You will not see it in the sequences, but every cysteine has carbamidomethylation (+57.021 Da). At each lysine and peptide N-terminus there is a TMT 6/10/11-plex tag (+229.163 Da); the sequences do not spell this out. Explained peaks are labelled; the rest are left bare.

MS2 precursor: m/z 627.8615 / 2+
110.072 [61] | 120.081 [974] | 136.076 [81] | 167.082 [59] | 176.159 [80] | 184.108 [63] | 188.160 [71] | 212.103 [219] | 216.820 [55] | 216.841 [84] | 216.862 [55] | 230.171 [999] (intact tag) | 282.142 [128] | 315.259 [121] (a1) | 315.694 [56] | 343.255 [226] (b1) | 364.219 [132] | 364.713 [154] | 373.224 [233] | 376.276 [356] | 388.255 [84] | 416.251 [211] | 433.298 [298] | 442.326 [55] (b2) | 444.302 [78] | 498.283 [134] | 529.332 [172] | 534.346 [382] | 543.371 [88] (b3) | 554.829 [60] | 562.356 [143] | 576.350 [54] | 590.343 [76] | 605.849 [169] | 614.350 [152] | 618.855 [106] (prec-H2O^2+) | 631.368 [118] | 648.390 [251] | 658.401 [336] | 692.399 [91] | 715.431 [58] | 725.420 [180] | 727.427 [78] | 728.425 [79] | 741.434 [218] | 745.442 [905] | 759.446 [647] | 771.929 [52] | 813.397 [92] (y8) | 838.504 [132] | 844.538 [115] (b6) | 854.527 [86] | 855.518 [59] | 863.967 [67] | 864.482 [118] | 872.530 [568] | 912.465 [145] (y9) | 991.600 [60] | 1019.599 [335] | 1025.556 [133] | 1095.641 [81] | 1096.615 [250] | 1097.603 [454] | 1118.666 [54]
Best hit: LVTTVTEIAG plus a sodium ion in place of a proton (+21.982 Da), site not determined
Certainty: toss-up
Observed mass: 1253.708 Da

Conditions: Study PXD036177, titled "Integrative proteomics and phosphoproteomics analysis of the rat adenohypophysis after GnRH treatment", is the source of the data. Taxonomy: Rattus norvegicus. Sample details: material: adenohypophysis; multiplexed conditions: negative control and GnRH (gonadorelin) treated. Proteolytic enzyme: trypsin. Acquired on Q Exactive HF with HCD.